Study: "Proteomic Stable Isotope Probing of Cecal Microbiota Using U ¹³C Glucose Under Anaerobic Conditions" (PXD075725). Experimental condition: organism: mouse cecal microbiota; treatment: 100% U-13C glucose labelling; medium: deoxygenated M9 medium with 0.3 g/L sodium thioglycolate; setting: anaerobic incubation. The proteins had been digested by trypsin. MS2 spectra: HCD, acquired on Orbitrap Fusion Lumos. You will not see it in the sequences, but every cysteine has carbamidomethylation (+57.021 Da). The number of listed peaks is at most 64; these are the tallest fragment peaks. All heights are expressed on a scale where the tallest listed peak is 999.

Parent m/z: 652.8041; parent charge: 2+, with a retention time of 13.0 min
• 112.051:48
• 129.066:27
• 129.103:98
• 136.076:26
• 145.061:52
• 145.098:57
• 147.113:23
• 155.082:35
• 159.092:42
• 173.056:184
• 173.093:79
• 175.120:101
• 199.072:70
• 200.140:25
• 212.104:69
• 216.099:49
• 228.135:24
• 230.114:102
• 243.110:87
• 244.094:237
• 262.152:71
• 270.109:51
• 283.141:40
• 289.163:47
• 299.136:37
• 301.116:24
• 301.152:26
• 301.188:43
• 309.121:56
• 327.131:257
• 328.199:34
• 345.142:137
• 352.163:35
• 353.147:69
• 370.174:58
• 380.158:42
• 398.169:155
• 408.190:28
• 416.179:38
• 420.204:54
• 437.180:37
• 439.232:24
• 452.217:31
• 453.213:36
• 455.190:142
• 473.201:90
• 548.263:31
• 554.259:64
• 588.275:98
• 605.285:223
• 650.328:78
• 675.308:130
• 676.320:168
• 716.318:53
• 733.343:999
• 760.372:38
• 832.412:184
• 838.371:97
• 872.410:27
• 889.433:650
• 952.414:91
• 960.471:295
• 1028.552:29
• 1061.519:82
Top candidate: DGATAGVGAGQMNR - 99%
Elemental formula: C50H85N19O20S
Calculated mass: 1303.5939 Da
Intensity explained: 74%
Fragment ions: 129.07 = int. GA; 145.06 = a2; 145.10 = int. AT-CO; 155.08 = int. AT-H2O; 173.06 = b2; 173.09 = int. AT; 175.12 = y1; 212.10 = int. GAT-H2O; 216.10 = a3; 228.14 = int. AGV; 230.11 = int. GAT; 244.09 = b3; 289.16 = y2; 301.15 = int. GATA; 327.13 = b4-H2O; 345.14 = b4; 398.17 = b5-H2O; 416.18 = b5; 420.20 = y3; 455.19 = b6-H2O; 473.20 = b6; 548.26 = y4; 554.26 = b7-H2O; 605.29 = y5; 676.32 = y6; 716.32 = y7-NH3; 733.34 = y7; 832.41 = y8; 872.41 = y9-NH3; 889.43 = y9; 960.47 = y10; 1061.52 = y11